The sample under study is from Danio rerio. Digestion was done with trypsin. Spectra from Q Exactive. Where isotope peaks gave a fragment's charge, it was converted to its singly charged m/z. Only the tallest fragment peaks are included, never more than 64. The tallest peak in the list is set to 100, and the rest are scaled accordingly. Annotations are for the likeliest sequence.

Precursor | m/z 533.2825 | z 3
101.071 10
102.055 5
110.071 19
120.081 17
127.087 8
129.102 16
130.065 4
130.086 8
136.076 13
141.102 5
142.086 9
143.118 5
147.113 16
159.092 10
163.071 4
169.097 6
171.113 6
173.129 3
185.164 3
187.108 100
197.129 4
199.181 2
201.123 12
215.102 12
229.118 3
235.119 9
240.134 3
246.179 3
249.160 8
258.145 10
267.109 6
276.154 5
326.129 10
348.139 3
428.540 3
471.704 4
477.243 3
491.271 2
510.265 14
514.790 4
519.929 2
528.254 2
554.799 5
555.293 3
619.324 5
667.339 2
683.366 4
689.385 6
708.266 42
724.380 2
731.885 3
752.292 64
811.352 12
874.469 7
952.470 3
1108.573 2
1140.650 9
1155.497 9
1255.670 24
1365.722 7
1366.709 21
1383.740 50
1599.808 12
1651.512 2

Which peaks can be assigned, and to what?
147.113 y1, 276.154 y2, 510.265 y4, 1140.650 y9, 1255.670 y10, 1383.740 y11, 215.102 b2, 129.102 y1-H2O, 130.086 y1-NH3, 258.145 y2-H2O, 1365.722 y11-H2O, 1366.709 y11-NH3, 683.366 y11-H2O++, 187.108 a2, 201.123 internal-DI-CO, 229.118 internal-DI, 235.119 internal-PH, 267.109 internal-HE, 101.071 imm. Q, 102.055 imm. E, 110.071 imm. H, 120.081 imm. F

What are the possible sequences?
DVQDIFRLTPHEK (confidence 99%)

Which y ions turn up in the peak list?
y1, y2, y4, y9, y10 and y11.

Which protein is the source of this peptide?
RNA helicase (ddx39aa, A2AWA1), residues 209 to 221 (other genes whose proteins hold it: 1).

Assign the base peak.
At m/z 187.108 the ion is a2, which denotes the first 2 residues (DV), charge 1+, minus CO.

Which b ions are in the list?
b2.